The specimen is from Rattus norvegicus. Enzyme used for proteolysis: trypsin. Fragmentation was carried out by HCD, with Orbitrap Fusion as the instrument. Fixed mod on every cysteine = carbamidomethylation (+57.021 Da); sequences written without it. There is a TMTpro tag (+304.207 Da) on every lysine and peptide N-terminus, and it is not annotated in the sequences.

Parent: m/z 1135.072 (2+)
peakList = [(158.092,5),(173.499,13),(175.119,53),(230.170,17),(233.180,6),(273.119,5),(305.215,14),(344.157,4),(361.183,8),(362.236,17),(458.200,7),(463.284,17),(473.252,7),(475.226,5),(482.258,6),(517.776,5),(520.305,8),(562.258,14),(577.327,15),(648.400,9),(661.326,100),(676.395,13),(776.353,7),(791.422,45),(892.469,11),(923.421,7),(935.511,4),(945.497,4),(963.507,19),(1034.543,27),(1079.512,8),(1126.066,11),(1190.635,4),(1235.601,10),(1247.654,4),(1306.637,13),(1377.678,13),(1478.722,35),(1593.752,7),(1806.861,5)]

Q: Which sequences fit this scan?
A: GTGGVDTAAVGGVFDVSNADR
Confidence in the match: firm, 99%

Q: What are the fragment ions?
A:
- y1, 175.12
- y3, 361.18
- y4, 475.23
- y5, 562.26
- y6, 661.33
- y7, 776.35
- y8, 923.42
- y10, 1079.51
- y12, 1235.60
- y13, 1306.64
- y14, 1377.68
- y15, 1478.72
- y16, 1593.75
- y19, 1806.86
- b1, 362.24
- b2, 463.28
- b3, 520.31
- b4, 577.33
- b5, 676.40
- b6, 791.42
- b7, 892.47
- b8, 963.51
- b9, 1034.54
- b11, 1190.64
- b12, 1247.65
- y1-NH3, 158.09
- y2-NH3, 273.12
- y3-NH3, 344.16
- y4-NH3, 458.20
- b8-H2O, 945.50
- a5, 648.40
- a8, 935.51
- parent-H2O(2+), 1126.07
- tag ion, 305.22